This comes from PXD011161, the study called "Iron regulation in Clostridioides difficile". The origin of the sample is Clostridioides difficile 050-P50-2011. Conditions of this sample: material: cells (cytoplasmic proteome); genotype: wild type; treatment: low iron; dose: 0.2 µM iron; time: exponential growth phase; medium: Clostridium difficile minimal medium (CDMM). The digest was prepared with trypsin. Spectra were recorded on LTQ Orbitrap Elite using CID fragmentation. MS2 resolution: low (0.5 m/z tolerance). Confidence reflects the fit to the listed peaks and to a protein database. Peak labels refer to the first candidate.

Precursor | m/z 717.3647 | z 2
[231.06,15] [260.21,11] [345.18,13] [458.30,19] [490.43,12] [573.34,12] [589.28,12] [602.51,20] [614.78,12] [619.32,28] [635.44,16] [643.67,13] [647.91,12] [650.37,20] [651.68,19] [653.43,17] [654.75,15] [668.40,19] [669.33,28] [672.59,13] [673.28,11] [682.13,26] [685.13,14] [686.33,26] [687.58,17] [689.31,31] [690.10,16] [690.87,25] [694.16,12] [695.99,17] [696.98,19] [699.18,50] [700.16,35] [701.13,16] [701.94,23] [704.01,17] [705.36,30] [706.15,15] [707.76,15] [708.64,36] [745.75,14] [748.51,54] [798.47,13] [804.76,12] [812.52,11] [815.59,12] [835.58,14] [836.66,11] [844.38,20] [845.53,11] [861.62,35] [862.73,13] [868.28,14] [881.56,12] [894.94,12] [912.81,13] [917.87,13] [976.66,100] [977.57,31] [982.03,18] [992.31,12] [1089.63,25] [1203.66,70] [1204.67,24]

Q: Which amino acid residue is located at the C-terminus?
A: Lysine, i.e. K.

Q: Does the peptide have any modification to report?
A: Nope.

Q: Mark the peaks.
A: y_2 +LK 260.21, y_4 +MV 490.43, y_5 +E 619.32, y_6 +E 748.51, y_7 +L 861.62, y_8 +D 976.66, y_9 +L 1089.63, y_10 +N 1203.66, b_2 +TE 231.06, b_3 +N 345.18, b_4 +L 458.30, b_5 +D 573.34, b_6 +L 686.33, b_7 +E 815.59, b_6-H2O 668.40, b_6-NH3 669.33, b_7-NH3 798.47, y_10++ or y_5-NH3 602.51, p-H2O++ 708.64, y_7 iso1 862.73, y_8 iso1 977.57, y_10 iso1 1204.67

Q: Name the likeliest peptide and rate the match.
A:
* TENLDLEEMVLK (secure)

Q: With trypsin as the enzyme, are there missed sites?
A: None were missed.